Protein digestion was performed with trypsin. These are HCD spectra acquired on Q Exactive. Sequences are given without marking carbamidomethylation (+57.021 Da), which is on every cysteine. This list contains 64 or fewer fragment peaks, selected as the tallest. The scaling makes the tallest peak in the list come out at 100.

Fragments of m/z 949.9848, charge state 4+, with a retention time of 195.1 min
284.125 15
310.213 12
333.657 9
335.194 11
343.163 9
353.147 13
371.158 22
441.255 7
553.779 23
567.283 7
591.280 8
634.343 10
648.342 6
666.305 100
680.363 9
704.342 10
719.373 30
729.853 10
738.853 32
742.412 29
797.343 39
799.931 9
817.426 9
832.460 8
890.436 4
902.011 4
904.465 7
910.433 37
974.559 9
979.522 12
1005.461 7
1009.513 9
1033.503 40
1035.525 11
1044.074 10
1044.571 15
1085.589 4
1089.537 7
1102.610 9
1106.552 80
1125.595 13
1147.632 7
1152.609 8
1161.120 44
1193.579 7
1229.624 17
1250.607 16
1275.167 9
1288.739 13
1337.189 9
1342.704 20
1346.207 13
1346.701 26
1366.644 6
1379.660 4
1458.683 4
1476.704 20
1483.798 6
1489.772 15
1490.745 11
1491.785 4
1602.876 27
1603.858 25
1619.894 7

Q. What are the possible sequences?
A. EMRSTVLSEPVLFLKPSTAYAPEGSPVLMPAYCR
Confidence: confident

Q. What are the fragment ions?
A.
y(5)	666.305
y(5)^2	333.657
y(6)	797.343
y(7)	910.433
y(8)	1009.513
y(9)	1106.552
y(9)^2	553.779
y(10)	1193.579
y(11)	1250.607
y(12)	1379.660
y(13)	1476.704
y(13)^2	738.853
y(27)^2	1490.745
b(6)	704.342
b(7)	817.426
b(8)	904.465
b(9)	1033.503
b(11)	1229.624
b(12)	1342.704
b(13)	1489.772
b(14)	1602.876
b(19)^2	1044.074
b(20)^2	1125.595
b(21)^2	1161.120
b(25)^2	1346.207
y(9)-17	1089.537
y(13)-18	1458.683
y(13)-18^2	729.853
b(21)-17^2	1152.609
b(25)-18^2	1337.189
b(28)-18^2	1491.785
PEG internal	284.125
PVL internal	310.213
PEGS internal	371.158
PVLM internal	441.255
PEGSPV internal	567.283
PSTAYA internal	591.280
b(19)^2 iso1	1044.571
b(25)^2 iso1	1346.701

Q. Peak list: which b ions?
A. b6, b7, b8, b9, b11, b12, b13, b14, b19, b20, b21 and b25.

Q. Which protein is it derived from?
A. Oxaloacetate tautomerase FAHD1, mitochondrial (Fahd1, Q8R0F8), residues 30 to 63.

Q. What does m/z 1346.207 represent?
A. The ion b(25)^2 accounts for m/z 1346.207: the first 25 residues (EMRSTVLSEPVLFLKPSTAYAPEGS), charge 2+.

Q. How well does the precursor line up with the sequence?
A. We calculate m/z 949.9832, so the error is +1.7 ppm.